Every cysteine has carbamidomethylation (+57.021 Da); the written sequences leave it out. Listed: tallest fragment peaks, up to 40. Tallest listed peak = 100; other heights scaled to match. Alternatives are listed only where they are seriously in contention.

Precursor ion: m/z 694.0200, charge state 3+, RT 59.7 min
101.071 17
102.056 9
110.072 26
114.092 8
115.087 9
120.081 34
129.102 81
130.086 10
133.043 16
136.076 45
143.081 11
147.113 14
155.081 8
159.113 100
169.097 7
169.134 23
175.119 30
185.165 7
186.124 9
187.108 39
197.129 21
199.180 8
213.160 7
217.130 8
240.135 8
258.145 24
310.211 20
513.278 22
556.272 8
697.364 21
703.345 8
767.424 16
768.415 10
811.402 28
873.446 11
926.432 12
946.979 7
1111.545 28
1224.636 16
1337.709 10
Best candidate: SVAAGCPVLLGKDNPSPGPSR with an M+1 precursor (confidence 90%)
Modifications: only the fixed ones
Chemical formula: C88H147N27O29S
Calculated mass: 2078.0579 Da
Bond coverage: 11 of 20
Protein: Cell death regulator Aven (AVEN, Q9NQS1)
Location: 246-266
Species: Homo sapiens
Observed mass: 2079.038 Da (M+1 peak)
Identified fragments:
101.071 17 ?
102.056 9 ?
110.072 26 ?
114.092 8 ?
115.087 9 int(AA-28)
120.081 34 ?
129.102 81 ?
130.086 10 ?
133.043 16 Imm-C(cam)
136.076 45 ?
143.081 11 int(AA)
147.113 14 ?
155.081 8 int(PG)
159.113 100 a2
169.097 7 b2-18
169.134 23 int(PV-28)
175.119 30 y1
185.165 7 int(VL-28)
186.124 9 int(GK)
187.108 39 b2
197.129 21 int(PV)
199.180 8 ?
213.160 7 int(VL)
217.130 8 ?
240.135 8 b3-18
258.145 24 b3
310.211 20 int(PVL)
513.278 22 y5
556.272 8 y11^2
697.364 21 y7
703.345 8 ?
767.424 16 y15^2
768.415 10 ?
811.402 28 y8
873.446 11 ?
926.432 12 y9
946.979 7 y19^2
1111.545 28 y11
1224.636 16 y12
1337.709 10 y13

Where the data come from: Organism of origin: Homo sapiens. Sample conditions: material: fibroblast cells; treatment: interleukin 1-beta; extract: nuclear protein fraction; method: data-dependent LC-MS/MS, Q Exactive, label-free. Digestion protease: trypsin. Peptide fragmentation: HCD.